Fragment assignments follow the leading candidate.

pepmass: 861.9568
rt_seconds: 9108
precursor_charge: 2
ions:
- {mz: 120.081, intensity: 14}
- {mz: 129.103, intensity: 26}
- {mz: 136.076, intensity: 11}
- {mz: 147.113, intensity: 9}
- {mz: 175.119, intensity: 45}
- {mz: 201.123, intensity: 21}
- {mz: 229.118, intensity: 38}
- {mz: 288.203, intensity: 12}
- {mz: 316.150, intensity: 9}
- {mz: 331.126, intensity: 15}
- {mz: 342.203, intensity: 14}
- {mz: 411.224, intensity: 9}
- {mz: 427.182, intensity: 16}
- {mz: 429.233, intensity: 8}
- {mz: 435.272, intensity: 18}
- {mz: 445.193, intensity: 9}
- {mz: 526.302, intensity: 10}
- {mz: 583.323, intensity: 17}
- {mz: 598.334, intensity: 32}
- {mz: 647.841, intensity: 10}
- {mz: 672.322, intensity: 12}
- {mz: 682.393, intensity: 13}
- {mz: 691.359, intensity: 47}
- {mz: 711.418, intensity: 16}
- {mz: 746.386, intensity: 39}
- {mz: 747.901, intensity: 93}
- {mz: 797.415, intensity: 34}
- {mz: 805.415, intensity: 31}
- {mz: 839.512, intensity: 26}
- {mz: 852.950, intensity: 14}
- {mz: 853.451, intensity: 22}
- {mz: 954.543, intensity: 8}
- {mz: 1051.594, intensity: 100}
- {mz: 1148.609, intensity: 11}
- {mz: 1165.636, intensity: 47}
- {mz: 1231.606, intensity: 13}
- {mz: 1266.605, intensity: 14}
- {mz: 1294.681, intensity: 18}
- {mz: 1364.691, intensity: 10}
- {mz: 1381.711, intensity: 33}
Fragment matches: 175.12 [y1+ +R] | 288.20 [y2+ +I] | 435.27 [y3+ +F] | 598.33 [y4+ +Y] | 711.42 [y5+ +I] | 839.51 [y6+ +K] | 954.54 [y7+ +D] | 1051.59 [y8+ +P] | 526.30 [y8++] | 1165.64 [y9+ +N] | 583.32 [y9++] | 1294.68 [y10+ +E] | 647.84 [y10++] | 1381.71 [y11+ +S] | 691.36 [y11++] | 747.90 [y12++ +I] | 805.42 [y13++ +D] | 229.12 [b2+ +ID] | 342.20 [b3+ +I] | 429.23 [b4+ +S] | 672.32 [b6+ +EN] | 1148.61 [y9-NH3+] | 1364.69 [y11-NH3+] | 411.22 [b4-H2O+] | 201.12 [a2+] | 852.95 [parent-H2O++] | 853.45 [parent-NH3++] | 316.15 [internal DIS] | 331.13 [internal SEN] | 445.19 [internal DISE] | 120.08 [immonium F] | 136.08 [immonium Y]
Ranking:
  IDISENPDKIYFIR	very strong, 99%
Modified residues: none
Formula: C79H123N19O24
Mass error: +0.1 ppm
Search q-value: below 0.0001
Source protein: Histone acetyltransferase MOF (mof, O02193)
Species: Drosophila melanogaster
Observed mass: 1721.899 Da
Residues the ladder does not order: none

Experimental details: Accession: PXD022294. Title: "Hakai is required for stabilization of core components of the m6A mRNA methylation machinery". The origin of the sample is Drosophila melanogaster. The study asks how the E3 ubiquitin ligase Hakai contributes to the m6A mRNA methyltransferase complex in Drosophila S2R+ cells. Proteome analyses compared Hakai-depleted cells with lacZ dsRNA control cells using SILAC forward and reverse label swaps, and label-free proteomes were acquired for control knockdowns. Sample details: strain: S2R+; material: cells; genotype: control knockdown (lacZ dsRNA). Digest: trypsin. The instrument in this experiment was Q Exactive Plus; ions were fragmented by HCD.